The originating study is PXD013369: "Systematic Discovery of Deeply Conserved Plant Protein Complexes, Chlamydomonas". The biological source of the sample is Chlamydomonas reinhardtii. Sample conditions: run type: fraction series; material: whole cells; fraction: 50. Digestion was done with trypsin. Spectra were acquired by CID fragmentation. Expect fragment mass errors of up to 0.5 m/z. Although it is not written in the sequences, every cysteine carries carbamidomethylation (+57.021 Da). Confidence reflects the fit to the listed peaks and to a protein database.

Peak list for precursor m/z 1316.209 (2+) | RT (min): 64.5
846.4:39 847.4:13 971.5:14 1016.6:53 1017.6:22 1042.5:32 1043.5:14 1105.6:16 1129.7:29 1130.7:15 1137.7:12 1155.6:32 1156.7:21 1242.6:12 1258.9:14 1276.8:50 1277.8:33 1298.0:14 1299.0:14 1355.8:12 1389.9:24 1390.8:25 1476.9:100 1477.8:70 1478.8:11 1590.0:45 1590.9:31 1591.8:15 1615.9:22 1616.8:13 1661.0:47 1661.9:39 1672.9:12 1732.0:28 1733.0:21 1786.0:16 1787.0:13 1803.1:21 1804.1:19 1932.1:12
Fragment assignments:
y8 846.4
y10 1016.6
y11 1129.7
y12 1276.8
y13 1389.9
y14 1476.9
y15 1590.0
y16 1661.0
y17 1732.0
y18 1803.1
y19 1932.1
b9 971.5
b10 1042.5
b11 1155.6
b12 1242.6
b13 1355.8
b15 1615.9
b16 1672.9
b17 1786.0
b11-H2O 1137.7
y8 isotope 847.4
y10 isotope 1017.6
b10 isotope 1043.5
y11 isotope 1130.7
b11 isotope 1156.7
y12 isotope 1277.8
y13 isotope 1390.8
y14 isotope 1477.8
y15 isotope 1590.9
b15 isotope 1616.8
y16 isotope 1661.9
y17 isotope 1733.0
b17 isotope 1787.0
y18 isotope 1804.1
Shortlist:
  [Acetyl]-ASKEELEAAAISLFLGIGLEETVAK	98%
Modifications: acetylation on the N-terminus
Theoretical neutral mass: 2630.4055 Da
Explained intensity: 92%
Bond coverage: 12 of 24
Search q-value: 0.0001